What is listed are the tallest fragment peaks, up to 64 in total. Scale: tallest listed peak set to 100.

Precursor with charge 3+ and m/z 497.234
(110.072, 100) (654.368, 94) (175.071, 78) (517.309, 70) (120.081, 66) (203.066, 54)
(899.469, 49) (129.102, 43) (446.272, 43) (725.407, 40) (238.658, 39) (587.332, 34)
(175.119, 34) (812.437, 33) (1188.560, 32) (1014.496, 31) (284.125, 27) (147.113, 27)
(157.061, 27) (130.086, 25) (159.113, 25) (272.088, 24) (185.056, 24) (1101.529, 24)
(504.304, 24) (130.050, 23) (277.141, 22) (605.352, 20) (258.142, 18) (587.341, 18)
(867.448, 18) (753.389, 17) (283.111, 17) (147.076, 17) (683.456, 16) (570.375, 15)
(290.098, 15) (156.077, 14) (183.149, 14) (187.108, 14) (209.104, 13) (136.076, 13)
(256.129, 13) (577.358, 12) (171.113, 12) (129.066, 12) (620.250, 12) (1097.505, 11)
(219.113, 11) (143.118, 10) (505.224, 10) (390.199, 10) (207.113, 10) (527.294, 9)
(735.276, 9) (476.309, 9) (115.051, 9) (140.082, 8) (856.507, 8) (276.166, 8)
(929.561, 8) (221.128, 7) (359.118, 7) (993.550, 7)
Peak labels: 175.119 y1; 276.166 y2; 446.272 y4; 517.309 y5; 654.368 y6; 725.407 y7; 812.437 y8; 899.469 y9; 1014.496 y10; 1101.529 y11; 1188.560 y12; 203.066 b2; 185.056 b2-H2O; 284.125 b3-H2O; 175.071 a2; 129.066 internal AG; 143.118 internal GL-CO; 159.113 internal SV-CO; 171.113 internal GL; 187.108 internal SV; 209.104 internal AH; 272.088 internal SSD-H2O; 290.098 internal SSD; 110.072 imm. H
Possible identities:
* DSVSSDSSAHAGLTR (prob. 99%)
Mods: none | Molecular formula: C58H96N20O26 | Matched intensity: 55% | Observed mass: 1488.680 Da | Residues whose order the peaks leave open: D1-S2, G12-L13

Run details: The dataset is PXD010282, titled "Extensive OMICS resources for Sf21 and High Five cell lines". Organisms in this study: Spodoptera frugiperda and Trichoplusia ni. Sample conditions: strain: Sf21; material: cells; extract: tryptic peptides, high pH reversed-phase prefractionated; method: MaxQuant Andromeda peak list, HCD FTMS. Enzyme used for proteolysis: trypsin. The peak lists were processed by MaxQuant, which moves fragments of known charge to their 1+ m/z.